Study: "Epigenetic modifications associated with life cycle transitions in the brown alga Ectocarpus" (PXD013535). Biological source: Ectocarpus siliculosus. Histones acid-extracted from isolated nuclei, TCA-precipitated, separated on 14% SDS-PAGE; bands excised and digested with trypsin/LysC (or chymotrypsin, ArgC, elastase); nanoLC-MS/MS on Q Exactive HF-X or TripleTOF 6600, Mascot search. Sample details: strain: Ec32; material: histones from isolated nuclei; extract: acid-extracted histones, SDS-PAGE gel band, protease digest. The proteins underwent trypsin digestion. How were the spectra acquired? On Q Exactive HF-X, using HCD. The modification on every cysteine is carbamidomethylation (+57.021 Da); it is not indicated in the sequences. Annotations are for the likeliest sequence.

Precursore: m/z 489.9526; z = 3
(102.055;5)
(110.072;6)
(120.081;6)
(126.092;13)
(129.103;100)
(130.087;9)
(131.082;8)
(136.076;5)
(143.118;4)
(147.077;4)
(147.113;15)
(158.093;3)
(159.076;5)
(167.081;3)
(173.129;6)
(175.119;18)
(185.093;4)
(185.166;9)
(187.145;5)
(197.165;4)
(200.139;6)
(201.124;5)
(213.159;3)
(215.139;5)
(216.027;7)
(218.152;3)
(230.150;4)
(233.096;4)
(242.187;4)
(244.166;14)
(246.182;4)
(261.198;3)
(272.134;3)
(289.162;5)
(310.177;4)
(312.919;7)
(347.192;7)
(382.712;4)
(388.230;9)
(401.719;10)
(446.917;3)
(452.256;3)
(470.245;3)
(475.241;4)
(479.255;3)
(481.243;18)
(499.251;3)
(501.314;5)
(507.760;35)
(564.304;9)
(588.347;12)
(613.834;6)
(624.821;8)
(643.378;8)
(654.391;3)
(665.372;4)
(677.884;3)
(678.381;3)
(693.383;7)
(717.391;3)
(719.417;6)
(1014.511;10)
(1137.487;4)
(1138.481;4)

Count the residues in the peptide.
A total of 12 residues.

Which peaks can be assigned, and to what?
147.113 -> y1 +K, 665.372 -> y5, 401.719 -> y6++ +H, 1014.511 -> y8 +PD, 507.760 -> y8++, 564.304 -> y9++ +I, 613.834 -> y10++ +V, 677.884 -> y11++ +K, 452.256 -> y11+++, 242.187 -> b2 +IK, 129.103 -> y1-H2O, 130.087 -> y1-NH3, 499.251 -> y8-NH3++, 110.072 -> immonium H, 136.076 -> immonium Y, 678.381 -> y11++ isotope

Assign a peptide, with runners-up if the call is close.
IKVIPDHAQYRK
Confidence: confident, 98%